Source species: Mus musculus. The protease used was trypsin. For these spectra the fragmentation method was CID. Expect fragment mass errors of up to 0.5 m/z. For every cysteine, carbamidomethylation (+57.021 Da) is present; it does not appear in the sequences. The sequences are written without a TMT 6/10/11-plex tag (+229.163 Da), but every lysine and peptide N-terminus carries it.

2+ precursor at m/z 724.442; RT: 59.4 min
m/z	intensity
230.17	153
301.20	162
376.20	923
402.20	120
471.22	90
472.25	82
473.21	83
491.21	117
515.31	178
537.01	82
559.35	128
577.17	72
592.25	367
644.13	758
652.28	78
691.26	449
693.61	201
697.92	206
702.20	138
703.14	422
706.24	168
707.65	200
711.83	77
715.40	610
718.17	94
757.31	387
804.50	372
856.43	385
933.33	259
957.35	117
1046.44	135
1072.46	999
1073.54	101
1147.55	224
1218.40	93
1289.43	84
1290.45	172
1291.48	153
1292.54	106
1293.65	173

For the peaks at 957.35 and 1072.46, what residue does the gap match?
Taking the difference yields 115.11, in agreement with aspartate (D), residue mass 115.03.

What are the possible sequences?
ATLEIVTDK [0.99]

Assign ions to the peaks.
b1 (301.20); y1 (376.20); b2 (402.20); y2-18 (473.21); y2 (491.21); b3 (515.31); y3 (592.25); b4 (644.13); y4 (691.26); p-18(2+) (715.40); b5 (757.31); y5 (804.50); b6 (856.43); y6 (933.33); b7 (957.35); y7 (1046.44); b8 (1072.46); b8 isotope (1073.54); y8 (1147.55)

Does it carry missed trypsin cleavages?
No.

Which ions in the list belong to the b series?
b1, b2, b3, b4, b5, b6, b7 and b8.

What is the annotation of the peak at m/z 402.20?
The peak at m/z 402.20 is assigned to b2, which represents the first 2 residues (AT), charge 1+.

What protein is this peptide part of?
Eukaryotic peptide chain release factor subunit 1 (Etf1, Q8BWY3), residues 387 to 395.